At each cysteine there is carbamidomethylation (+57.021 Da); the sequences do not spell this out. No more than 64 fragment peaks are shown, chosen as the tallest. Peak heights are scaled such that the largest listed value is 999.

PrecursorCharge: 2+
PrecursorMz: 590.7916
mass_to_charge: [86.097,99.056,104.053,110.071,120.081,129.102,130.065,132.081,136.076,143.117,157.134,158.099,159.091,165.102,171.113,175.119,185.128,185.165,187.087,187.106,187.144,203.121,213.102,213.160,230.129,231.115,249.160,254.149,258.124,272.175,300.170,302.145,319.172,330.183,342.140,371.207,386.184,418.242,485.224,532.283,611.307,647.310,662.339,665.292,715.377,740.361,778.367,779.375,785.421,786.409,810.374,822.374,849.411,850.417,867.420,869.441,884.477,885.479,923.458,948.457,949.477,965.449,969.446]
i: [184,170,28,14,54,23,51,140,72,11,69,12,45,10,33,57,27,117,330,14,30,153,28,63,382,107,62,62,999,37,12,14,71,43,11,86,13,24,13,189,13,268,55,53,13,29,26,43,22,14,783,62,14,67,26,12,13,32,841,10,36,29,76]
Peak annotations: 175.119 (y1 +R), 319.172 (y3 +GS), 418.242 (y4 +V), 532.283 (y5 +N), 647.310 (y6 +D), 810.374 (y7 +Y), 923.458 (y8 +L), 258.124 (b2 +AW), 371.207 (b3 +L), 302.145 (y3-NH3), 230.129 (a2), 272.175 (internal WL-CO), 300.170 (internal WL), 86.097 (imm. L/I), 136.076 (imm. Y), 159.091 (imm. W)
Sequence: AWLYDNVGSR, probability 99%
Theoretical neutral mass: 1179.5673 Da
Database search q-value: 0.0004
Residues the ladder does not order: A1-W2, G8-S9

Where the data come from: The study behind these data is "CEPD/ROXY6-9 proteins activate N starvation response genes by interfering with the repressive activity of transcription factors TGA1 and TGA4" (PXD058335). Species sampled: Arabidopsis thaliana. Sample conditions: strain: Col-0; material: root; treatment: biotin 150 µM, 1 h; extract: streptavidin pull-down of biotinylated proteins. Enzymatic digestion was performed using trypsin. Acquired on Q Exactive HF. Fragment m/z values are singly charged equivalents where a charge could be assigned, and as recorded otherwise.